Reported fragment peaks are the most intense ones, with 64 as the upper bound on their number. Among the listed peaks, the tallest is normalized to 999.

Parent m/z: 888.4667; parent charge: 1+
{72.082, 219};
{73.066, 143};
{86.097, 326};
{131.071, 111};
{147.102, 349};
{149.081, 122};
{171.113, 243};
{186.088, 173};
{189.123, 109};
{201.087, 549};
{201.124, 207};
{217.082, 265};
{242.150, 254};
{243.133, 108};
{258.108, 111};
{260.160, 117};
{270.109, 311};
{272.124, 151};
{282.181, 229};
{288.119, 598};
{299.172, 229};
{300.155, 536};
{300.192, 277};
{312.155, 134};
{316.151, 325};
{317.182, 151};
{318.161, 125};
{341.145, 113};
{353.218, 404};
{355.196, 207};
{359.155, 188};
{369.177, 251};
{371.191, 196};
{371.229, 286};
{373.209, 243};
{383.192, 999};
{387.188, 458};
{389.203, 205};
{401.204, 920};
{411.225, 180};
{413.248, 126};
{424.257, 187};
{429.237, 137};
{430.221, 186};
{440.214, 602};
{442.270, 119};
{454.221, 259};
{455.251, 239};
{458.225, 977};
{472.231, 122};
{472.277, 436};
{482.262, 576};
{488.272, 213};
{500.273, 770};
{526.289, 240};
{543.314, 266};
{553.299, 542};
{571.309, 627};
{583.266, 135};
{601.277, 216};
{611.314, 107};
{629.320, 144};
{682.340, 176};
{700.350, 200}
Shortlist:
1. AESLVAEGL, 99%
Error: -0.7 ppm
Share of listed intensity explained: 53%
Protein match: Staphylococcal nuclease domain-containing protein 1 (SND1, Q7KZF4)
Precursor neutral mass: 887.459 Da
Peak annotations: 72.082 is immonium V, 86.097 is immonium L/I, 171.113 is y2-H2O, 189.123 is y2, 201.087 is b2, 258.108 is int. AEG, 282.181 is int. SLV-H2O, 288.119 is b3, 300.155 is y3-H2O, 300.192 is int. SLV, 371.191 is y4-H2O, 371.229 is int. SLVA, 373.209 is a4, 383.192 is b4-H2O, 389.203 is y4, 401.204 is b4, 429.237 is int. ESLV, 472.277 is a5, 482.262 is b5-H2O, 488.272 is y5, 500.273 is b5, 543.314 is a6, 553.299 is b6-H2O, 571.309 is b6, 682.340 is b7-H2O, 700.350 is b7

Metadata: In terms of species, the sample is from Homo sapiens. Conditions of this sample: strain: HMy2.C1R transfected with HLA-B*40:02; material: B lymphoblastoid cells; extract: HLA class I-bound peptides (W6/32 immunoaffinity, acid elution). The peptides under study were measured in the absence of a protease digestion step. Recorded with HCD fragmentation (instrument: Q Exactive).